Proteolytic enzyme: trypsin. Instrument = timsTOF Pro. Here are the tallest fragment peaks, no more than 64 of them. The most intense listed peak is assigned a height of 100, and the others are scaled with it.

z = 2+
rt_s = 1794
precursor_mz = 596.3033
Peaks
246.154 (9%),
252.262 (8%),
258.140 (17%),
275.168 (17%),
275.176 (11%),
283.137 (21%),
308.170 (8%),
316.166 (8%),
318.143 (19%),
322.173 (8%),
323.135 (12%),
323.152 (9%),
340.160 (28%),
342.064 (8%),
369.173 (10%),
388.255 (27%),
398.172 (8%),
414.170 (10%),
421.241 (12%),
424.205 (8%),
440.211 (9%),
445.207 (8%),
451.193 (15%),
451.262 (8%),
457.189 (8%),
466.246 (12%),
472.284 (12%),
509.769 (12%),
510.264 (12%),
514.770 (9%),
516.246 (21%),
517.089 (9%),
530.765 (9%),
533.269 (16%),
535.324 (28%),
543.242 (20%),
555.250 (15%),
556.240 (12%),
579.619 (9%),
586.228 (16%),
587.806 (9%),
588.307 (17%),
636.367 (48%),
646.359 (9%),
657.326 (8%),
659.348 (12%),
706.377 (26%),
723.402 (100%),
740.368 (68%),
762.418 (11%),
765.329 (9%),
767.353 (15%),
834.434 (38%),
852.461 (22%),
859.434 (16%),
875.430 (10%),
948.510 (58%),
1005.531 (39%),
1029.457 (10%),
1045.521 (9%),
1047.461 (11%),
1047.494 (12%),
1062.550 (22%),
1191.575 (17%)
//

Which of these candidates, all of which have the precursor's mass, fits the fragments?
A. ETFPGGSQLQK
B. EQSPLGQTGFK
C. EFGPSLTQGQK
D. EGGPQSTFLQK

Chosen: D (EGGPQSTFLQK).

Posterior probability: 99%
Peak assignments: y2-17 = 258.140; y2 = 275.168; int GPQ = 283.137; b4-18 = 323.135; int GGPQ = 340.160; y3 = 388.255; b5-18 = 451.193; y8-17(2+) = 466.246; y4 = 535.324; b6 = 556.240; y5 = 636.367; y6-17 = 706.377; y6 = 723.402; y7-17 = 834.434; y8 = 948.510; y9 = 1005.531; y10-17 = 1045.521; y10 = 1062.550